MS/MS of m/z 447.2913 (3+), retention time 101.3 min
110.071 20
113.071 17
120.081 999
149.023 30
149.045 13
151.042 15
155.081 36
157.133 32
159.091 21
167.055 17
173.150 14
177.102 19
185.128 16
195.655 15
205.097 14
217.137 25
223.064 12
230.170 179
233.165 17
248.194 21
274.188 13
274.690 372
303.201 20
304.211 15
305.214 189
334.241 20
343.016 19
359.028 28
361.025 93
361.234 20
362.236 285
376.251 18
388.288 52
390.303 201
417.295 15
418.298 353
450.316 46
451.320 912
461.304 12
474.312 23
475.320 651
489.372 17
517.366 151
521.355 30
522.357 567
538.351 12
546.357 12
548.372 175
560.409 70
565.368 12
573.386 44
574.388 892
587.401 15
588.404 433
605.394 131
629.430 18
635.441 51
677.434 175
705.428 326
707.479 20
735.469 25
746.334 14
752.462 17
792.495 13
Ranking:
* (+304.21)-IVGMIAK(+304.21) | 99%
Modifications: a TMTpro tag on the N-terminus and a TMTpro tag on K7; Chemical formula: C49[13C]14H112N10[15N]4O14S; Calculated monoisotopic mass: 1338.8554 Da; Mass error: -2.5 ppm; Share of listed intensity explained: 48%; Precursor neutral mass: 1338.852 Da
Identified fragments:
y1: 451.320
b3: 574.388
y2: 522.357
b1: 418.298
b4: 705.428
a1: 390.303
cleaved tag: 305.214
a4: 677.434
b2: 517.366
y3: 635.441
int(IA-CO): 157.133
a2: 489.372
int(IA): 185.128

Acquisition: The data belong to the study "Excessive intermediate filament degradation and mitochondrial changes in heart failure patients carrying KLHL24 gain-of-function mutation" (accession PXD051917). Source organism: Homo sapiens. The study asks how a gain-of-function mutation in the ubiquitin ligase adaptor KLHL24 causes heart failure. It compares patient-derived induced pluripotent stem cell cardiomyocytes carrying the mutation with gene-repaired isogenic controls by TMT proteomics, and patient left ventricle tissue with control tissue by label-free proteomics. Proteolytic enzyme: trypsin. Setup: Orbitrap Exploris 480, HCD.